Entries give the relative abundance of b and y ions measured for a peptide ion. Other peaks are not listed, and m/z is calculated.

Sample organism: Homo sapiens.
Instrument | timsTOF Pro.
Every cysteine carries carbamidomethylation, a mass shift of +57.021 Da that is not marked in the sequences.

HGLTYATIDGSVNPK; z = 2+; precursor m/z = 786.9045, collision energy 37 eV
244.1656 | 620 y2
308.1717 | 602 b3
358.2085 | 873 y3
409.2194 | 903 b4
544.3090 | 373 y5
572.2827 | 590 b5
601.3304 | 337 y6
643.3198 | 999 b6
716.3574 | 343 y7
744.3675 | 66 b7
829.4414 | 337 y8
857.4516 | 343 b8
930.4891 | 409 y9
972.4785 | 211 b9
1001.5262 | 319 y10
1116.5320 | 126 b11
1164.5895 | 493 y11
1215.6005 | 223 b12
1265.6372 | 138 y12
1329.6433 | 343 b13

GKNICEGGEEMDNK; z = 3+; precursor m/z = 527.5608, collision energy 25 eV
261.1557 | 423 y2
376.1827 | 288 y3
380.1763 | 668 b7^2+
413.2507 | 374 b4
440.1793 | 999 y8^2+
507.2231 | 460 y4
573.2814 | 447 b5
584.7159 | 411 y10^2+
636.2657 | 300 y5
702.3239 | 331 b6
759.3454 | 821 b7
765.3083 | 619 y6
816.3669 | 300 b8
822.3298 | 392 y7
879.3513 | 545 y8
945.4095 | 282 b9
1008.3939 | 129 y9

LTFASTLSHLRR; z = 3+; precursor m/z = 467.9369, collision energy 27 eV
334.7012 | 432 y5^2+
362.2074 | 473 b3
391.2432 | 457 y6^2+
433.2445 | 269 b4
441.7670 | 339 y7^2+
485.2831 | 302 y8^2+
520.8016 | 420 y9^2+
581.3630 | 477 y4
594.3358 | 999 y10^2+
644.8597 | 730 y11^2+
668.3951 | 396 y5
781.4791 | 196 y6
1071.5834 | 37 b10

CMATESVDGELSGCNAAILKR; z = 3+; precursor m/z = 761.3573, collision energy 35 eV
292.0784 | 526 b2
363.1155 | 769 b3
416.2980 | 776 y3
464.1632 | 611 b4
473.2686 | 973 y8^2+
501.7793 | 999 y9^2+
529.3820 | 408 y4
545.2953 | 756 y10^2+
593.2058 | 408 b5
600.4191 | 552 y5
601.8373 | 795 y11^2+
666.3586 | 408 y12^2+
671.4563 | 545 y6
680.2379 | 480 b6
752.3828 | 795 y14^2+
785.4992 | 453 y7
801.9171 | 355 y15^2+
845.4330 | 664 y16^2+
894.3332 | 125 b8
909.9543 | 467 y17^2+
945.5298 | 355 y8
960.4782 | 585 y18^2+
995.9968 | 572 y19^2+
1002.5513 | 500 y9
1061.5170 | 401 y20^2+
1080.3972 | 145 b10
1089.5834 | 414 y10
1202.6674 | 486 y11
1503.7584 | 335 y14

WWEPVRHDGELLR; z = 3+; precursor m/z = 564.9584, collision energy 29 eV
373.1659 | 267 b2
401.2871 | 386 y3
498.2727 | 478 y8^2+
502.2085 | 250 b3
547.8069 | 350 y9^2+
553.7620 | 202 b8^2+
587.3511 | 232 y5
596.3333 | 552 y10^2+
660.8546 | 999 y11^2+
702.3781 | 166 y6
753.8942 | 430 y12^2+
839.4370 | 394 y7

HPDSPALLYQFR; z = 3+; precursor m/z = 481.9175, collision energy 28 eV
350.1459 | 535 b3
416.2216 | 426 b8^2+
437.1779 | 560 b4
450.2459 | 585 y3
534.2307 | 496 b5
605.2678 | 999 b6
605.3168 | 70 y10^2+
613.3093 | 694 y4
718.3519 | 426 b7
726.3933 | 865 y5
831.4359 | 178 b8
839.4774 | 299 y6
910.5145 | 274 y7

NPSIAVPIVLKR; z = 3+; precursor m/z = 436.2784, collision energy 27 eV
212.1030 | 75 b2
303.2139 | 510 y2
363.2552 | 469 y6^2+
412.7895 | 122 y7^2+
416.2980 | 347 y3
448.3080 | 544 y8^2+
483.2562 | 761 b5
515.3664 | 999 y4
582.3246 | 679 b6
628.4504 | 360 y5
679.3774 | 503 b7
725.5032 | 482 y6
895.6088 | 61 y8

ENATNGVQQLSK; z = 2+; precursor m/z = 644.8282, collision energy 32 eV
234.1448 | 749 y2
244.0928 | 567 b2
347.2289 | 817 y3
416.1776 | 423 b4
475.2875 | 730 y4
587.2420 | 653 b6
603.3461 | 893 y5
702.4145 | 999 y6
759.4359 | 624 y7
873.4789 | 749 y8
974.5266 | 586 y9
1045.5636 | 500 y10

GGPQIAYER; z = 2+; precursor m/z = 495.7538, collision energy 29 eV
304.1616 | 222 y2
340.1616 | 140 b4
453.2456 | 386 b5
467.2249 | 476 y3
538.2620 | 382 y4
651.3461 | 999 y5
687.3461 | 347 b7
779.4046 | 308 y6
816.3887 | 328 b8
876.4574 | 429 y7